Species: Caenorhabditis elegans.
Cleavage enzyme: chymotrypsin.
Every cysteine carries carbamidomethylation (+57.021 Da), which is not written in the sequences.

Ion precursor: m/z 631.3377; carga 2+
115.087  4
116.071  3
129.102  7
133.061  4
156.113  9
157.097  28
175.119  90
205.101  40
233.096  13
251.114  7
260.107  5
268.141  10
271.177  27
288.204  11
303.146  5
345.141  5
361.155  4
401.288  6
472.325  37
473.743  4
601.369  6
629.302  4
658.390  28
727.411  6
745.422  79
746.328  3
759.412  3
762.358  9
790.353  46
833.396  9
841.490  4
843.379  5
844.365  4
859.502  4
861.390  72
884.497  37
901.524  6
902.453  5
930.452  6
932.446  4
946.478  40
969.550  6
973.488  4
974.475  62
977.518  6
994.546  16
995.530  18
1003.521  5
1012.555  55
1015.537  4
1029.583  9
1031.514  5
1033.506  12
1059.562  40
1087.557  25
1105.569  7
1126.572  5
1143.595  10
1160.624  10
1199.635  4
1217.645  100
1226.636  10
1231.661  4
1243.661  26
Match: TMQRSGEAIIR
Reliability: 0.99
Lower-ranked matches: n/a
PTMs: none; Formula: C51H92N18O17S; Calculated mass: 1260.6609 Da; Precursor mass error: -0.0 ppm; Bond coverage: 10 of 10; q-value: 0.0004; Protein's organism: Caenorhabditis elegans; Specificity: one end was not made by the enzyme; Order taken from the database: none
What each peak is: 175.12 (y1), 745.42 (y7), 861.39 (b8), 974.48 (b9), 1012.56 (y9-NH3), 790.35 (b7), 946.48 (a9), 205.10 (a2), 1059.56 (a10), 884.50 (y8-NH3), 472.33 (y4), 658.39 (y6), 271.18 (y2-NH3), 1087.56 (b10), 233.10 (b2), 288.20 (y2), 1160.62 (y10), 1143.60 (y10-NH3), 762.36 (a7), 1029.58 (y9), 833.40 (a8), 901.52 (y8), 401.29 (y3), 727.41 (y7-H2O), 601.37 (y5), 843.38 (b8-H2O), 345.14 (int. SGEA), 260.11 (int. MQ), 844.37 (b8-NH3), 361.16 (b3)